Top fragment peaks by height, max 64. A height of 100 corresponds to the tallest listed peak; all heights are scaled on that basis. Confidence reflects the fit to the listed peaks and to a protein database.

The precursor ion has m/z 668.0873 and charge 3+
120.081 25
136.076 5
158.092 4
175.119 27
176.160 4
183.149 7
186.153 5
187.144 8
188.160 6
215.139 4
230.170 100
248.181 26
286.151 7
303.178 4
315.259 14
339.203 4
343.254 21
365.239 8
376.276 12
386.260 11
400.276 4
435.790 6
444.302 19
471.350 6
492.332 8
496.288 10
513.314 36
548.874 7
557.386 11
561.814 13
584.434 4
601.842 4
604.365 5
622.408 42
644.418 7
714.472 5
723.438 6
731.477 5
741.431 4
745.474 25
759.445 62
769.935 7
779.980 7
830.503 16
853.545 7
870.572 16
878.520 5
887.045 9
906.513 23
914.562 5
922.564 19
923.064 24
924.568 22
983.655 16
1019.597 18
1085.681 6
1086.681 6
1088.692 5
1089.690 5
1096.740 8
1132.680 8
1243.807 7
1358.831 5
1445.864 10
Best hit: (tmt)-LTLSDFLIK(tmt)PIQR
Confidence: almost certain
Mods: a TMT 6/10/11-plex tag on the N-terminus and a TMT 6/10/11-plex tag on K9
Elemental formula: C88[13C]8H162N20[15N]2O23
Precursor mass error: +0.4 ppm
Backbone bonds with an ion: 11 of 12
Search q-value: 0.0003
Source protein: Kalirin (Kalrn, P97924)
Residues: 2022-2034
Organism: Rattus norvegicus
Neutral mass: 2001.240 Da
Residues whose order the peaks leave open: P10-I11
Annotation:
m/z 120.081: immonium F
m/z 158.092: y1-NH3
m/z 175.119: y1
m/z 187.144: internal TL-CO
m/z 215.139: internal TL
m/z 230.170: cleaved tag
m/z 286.151: y2-NH3
m/z 303.178: y2
m/z 315.259: a1
m/z 339.203: internal PIQ
m/z 343.254: b1
m/z 435.790: y5 2+
m/z 444.302: b2
m/z 471.350: internal IK(tmt)
m/z 492.332: y6 2+
m/z 496.288: y4-NH3
m/z 513.314: y4
m/z 548.874: y7 2+
m/z 557.386: b3
m/z 584.434: internal LIK(tmt)
m/z 622.408: y8 2+
m/z 644.418: b4
m/z 723.438: y10 2+
m/z 741.431: b5-H2O
m/z 745.474: b9 2+
m/z 759.445: b5
m/z 779.980: y11 2+
m/z 830.503: y12 2+
m/z 853.545: y5-NH3
m/z 870.572: y5
m/z 878.520: a6
m/z 906.513: b6
m/z 983.655: y6
m/z 1019.597: b7
m/z 1096.740: y7
m/z 1132.680: b8
m/z 1243.807: y8
m/z 1358.831: y9
m/z 1445.864: y10

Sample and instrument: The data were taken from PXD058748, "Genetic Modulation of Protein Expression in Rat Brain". The analysed material came from Rattus norvegicus. Conditions of this sample: material: whole brain. Proteolytic enzyme: trypsin. The fragmentation method was HCD, and the measurements were made on Orbitrap Fusion.